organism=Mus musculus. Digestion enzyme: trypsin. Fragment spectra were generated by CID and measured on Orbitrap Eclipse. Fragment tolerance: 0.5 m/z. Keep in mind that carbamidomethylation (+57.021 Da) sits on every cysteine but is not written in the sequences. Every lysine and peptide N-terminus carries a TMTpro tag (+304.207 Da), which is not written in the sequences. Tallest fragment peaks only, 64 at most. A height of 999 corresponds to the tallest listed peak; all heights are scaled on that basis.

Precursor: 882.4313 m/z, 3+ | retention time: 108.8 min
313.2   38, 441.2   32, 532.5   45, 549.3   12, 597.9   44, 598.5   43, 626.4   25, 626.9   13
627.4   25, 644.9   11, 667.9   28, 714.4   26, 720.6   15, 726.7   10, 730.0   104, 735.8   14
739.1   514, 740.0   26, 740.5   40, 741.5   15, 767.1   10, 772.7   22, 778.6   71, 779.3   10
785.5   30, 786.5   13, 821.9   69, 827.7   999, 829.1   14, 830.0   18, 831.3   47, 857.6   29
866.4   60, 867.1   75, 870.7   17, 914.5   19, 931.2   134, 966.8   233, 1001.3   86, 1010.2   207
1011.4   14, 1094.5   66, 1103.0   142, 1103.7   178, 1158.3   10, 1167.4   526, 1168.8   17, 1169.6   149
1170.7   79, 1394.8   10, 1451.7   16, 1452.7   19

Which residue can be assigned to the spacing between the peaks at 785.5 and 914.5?
The gap comes to 129.0. The residue that fits is glutamate (E), residue mass 129.0.

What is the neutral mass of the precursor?
2644.272 Da, where the mass equals 3 times (m/z − 1.00728).

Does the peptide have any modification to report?
Nope.

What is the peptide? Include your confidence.
VQHAPPEMGPQPSAEASWQFF (prob. 99%)

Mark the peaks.
313.2 y2, 441.2 y3, 627.4 y4, 714.4 y5, 785.5 y6, 914.5 y7, 1169.6 y10, 1394.8 y12, 1451.7 y13, 740.5 b4, 597.9 b8(2+), 626.4 b9(2+), 739.1 b11(2+), 866.4 b14(2+), 931.2 b15(2+), 966.8 b16(2+), 1010.2 b17(2+), 1103.0 b18(2+), 1167.4 b19(2+), 730.0 b11-H2O(2+), 778.6 b12-H2O(2+), 821.9 b13-H2O(2+), 857.6 b14-H2O(2+), 1001.3 b17-H2O(2+) or b17-NH3(2+), 741.5 b4 isotope, 786.5 y6 isotope, 1170.7 y10 isotope

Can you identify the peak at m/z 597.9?
The signal at m/z 597.9 is annotated b8(2+): the first 8 residues (VQHAPPEM), charge 2+.